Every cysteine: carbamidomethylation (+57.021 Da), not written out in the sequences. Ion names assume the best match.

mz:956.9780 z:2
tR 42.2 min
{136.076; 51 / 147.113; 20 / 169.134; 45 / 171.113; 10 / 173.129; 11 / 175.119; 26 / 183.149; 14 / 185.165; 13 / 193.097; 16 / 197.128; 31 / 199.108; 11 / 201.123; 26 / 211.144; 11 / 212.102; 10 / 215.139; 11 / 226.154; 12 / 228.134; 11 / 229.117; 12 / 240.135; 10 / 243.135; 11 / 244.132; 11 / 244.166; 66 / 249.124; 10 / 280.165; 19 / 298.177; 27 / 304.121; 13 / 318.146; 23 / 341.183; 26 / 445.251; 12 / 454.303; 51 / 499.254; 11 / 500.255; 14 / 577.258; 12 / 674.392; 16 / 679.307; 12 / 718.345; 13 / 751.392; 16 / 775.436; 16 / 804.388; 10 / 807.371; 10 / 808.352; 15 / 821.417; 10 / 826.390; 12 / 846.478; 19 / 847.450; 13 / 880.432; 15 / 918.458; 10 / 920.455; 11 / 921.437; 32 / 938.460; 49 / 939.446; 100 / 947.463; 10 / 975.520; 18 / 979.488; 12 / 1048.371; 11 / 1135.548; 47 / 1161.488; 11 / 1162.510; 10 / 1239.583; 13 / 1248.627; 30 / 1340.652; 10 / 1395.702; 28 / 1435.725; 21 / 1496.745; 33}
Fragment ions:
| m/z | ion |
|---|---|
| 147.11 | y1 +K |
| 244.17 | y2 +P |
| 454.30 | y4 +PL |
| 674.39 | y6 +GY |
| 775.44 | y7 +T |
| 846.48 | y8 +A |
| 975.52 | y9 +E |
| 1135.55 | y10 +C |
| 1248.63 | y11 +L |
| 1395.70 | y12 +F |
| 1496.75 | y13 +T |
| 318.15 | b3 +GYP |
| 938.46 | b8 |
| 1239.58 | b11 +EAT |
| 226.15 | y2-H2O |
| 500.26 | b5-H2O |
| 193.10 | a2 |
| 280.17 | internal-PVT-H2O |
| 298.18 | internal-PVT |
| 136.08 | Y immonium |
What it could be:
1. GYPVTFLCEATGYPLPK (high)
Mods: only the fixed ones; Precursor mass error: -1.4 ppm; Intensity explained: 44%; Neutral mass: 1911.941 Da; Specificity: one end was not made by the enzyme; Order not shown by the fragments: G1-P3, G12-Y13, P14-L15

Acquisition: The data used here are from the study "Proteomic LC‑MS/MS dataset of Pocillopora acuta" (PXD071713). Biological source: Pocillopora acuta. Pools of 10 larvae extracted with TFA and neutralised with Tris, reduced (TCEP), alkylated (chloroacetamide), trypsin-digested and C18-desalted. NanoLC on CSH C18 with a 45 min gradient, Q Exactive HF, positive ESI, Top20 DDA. Conditions of this sample: material: whole larvae (pool of 10); time: stage 4 settler. Protease used: trypsin. The instrument in this experiment was Q Exactive HF; ions were fragmented by HCD.